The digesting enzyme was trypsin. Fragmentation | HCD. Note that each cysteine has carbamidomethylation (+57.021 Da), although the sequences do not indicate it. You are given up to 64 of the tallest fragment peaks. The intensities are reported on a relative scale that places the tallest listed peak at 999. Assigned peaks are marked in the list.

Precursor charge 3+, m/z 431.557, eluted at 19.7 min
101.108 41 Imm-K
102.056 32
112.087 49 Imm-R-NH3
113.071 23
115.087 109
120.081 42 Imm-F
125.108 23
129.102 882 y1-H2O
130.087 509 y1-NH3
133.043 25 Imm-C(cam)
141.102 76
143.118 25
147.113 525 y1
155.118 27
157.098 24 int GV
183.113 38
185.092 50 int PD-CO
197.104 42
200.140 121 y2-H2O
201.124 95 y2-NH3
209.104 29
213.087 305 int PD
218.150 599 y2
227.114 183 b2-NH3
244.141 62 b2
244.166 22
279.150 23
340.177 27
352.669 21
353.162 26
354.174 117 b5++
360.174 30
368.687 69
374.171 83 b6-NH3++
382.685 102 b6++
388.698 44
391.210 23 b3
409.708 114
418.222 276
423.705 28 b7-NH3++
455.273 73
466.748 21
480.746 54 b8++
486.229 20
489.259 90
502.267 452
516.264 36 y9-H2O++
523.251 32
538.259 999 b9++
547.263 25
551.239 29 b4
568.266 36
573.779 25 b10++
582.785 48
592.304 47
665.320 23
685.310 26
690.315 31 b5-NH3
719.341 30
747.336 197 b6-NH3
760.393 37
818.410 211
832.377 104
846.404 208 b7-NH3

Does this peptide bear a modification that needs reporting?
No, there is none to report.

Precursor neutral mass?
(m/z − 1.00728) × 3 = 1291.649 Da.

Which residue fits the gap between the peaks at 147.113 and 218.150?
Here the gap is 71.037, a match for alanine (A) with its residue mass of 71.037.

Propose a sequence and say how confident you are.
- SRFCRGVPDAK | 0.99

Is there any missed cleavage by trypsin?
Count: 2. Location: after R2 and R5.